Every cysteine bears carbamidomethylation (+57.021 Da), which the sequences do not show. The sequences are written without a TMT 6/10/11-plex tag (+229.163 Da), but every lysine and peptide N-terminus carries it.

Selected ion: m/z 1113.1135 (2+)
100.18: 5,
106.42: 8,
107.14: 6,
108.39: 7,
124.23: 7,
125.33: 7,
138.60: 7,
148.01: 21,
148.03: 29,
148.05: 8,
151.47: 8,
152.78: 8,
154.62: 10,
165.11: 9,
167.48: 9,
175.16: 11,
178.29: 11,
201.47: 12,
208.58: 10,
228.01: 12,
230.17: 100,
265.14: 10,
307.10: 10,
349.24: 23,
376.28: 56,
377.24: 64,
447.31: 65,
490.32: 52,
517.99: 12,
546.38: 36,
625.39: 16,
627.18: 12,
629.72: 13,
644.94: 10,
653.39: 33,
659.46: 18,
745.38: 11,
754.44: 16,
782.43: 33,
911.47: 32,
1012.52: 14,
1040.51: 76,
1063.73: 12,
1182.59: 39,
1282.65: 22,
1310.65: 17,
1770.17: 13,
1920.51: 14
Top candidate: FLYEEEAAQQQLVAK
Confidence: confident, 99%
Elemental formula: C96[13C]8H163N21[15N]2O30 | Bonds covered: 12 of 14 | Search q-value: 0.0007 | From protein: 3'-5' exoribonuclease HELZ2 (Helz2, E9QAM5) | Protein's organism: Mus musculus | Observed mass: 2224.212 Da
Marked peaks:
y(1): 376.28
y(2): 447.31
y(3): 546.38
y(4): 659.46
b(1): 377.24
b(2): 490.32
b(3): 653.39
b(4): 782.43
b(5): 911.47
b(6): 1040.51
b(8): 1182.59
b(9): 1310.65
a(1): 349.24
a(3): 625.39
a(4): 754.44
a(6): 1012.52
a(9): 1282.65
tag ion: 230.17

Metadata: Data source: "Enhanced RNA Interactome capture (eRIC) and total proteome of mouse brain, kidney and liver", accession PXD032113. Material from Mus musculus was analysed. Experimental condition: strain: C57BL/6J; genotype: wild type. Cleaved with trypsin. Analysis was carried out on Orbitrap Fusion Lumos.